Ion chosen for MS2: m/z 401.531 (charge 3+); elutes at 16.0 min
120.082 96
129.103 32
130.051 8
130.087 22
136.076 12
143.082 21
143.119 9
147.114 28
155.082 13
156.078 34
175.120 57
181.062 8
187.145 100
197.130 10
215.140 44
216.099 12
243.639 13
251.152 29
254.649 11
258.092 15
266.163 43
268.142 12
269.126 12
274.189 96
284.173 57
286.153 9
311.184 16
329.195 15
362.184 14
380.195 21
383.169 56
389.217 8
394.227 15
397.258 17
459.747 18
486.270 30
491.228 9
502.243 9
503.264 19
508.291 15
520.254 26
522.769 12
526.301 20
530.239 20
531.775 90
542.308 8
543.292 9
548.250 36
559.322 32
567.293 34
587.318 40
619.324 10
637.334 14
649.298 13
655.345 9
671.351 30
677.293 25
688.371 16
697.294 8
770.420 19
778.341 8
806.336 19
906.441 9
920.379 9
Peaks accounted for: y(1) 147.114; y(2) 284.173; y(3) 397.258; y(4) 526.301; y(5) 655.345; b(2) 286.153; b(4) 548.250; b(5) 677.293; b(6) 806.336; y(1)-H2O 129.103; y(1)-NH3 130.087; y(2)-H2O 266.163; y(4)-H2O 508.291; y(4)-H2O++ 254.649; y(5)-H2O 637.334; b(2)-H2O 268.142; b(2)-NH3 269.126; b(3)-H2O 383.169; b(4)-H2O 530.239; a(4) 520.254; a(5) 649.298; a(6) 778.341; EIH-H2O internal 362.184; EIH internal 380.195; imm(F) 120.082
First choice: ERDFEEIHK
Reliability: confident
Modifications: none; Elemental formula: C52H79N15O18; Calculated mass: 1201.5728 Da; Bond coverage: 6 of 8; Neutral mass: 1201.571 Da; Specificity: one end was not made by the enzyme

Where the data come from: The sample originates from Candidatus Kuenenia stuttgartensis. The sample: run type: fraction series; strain: CSTR1; material: cell extract; extract: size exclusion fraction F3 (0.5 mL); fraction: F3. The protein sample was treated with trypsin for digestion. Spectra from Orbitrap Fusion, fragmentation method HCD.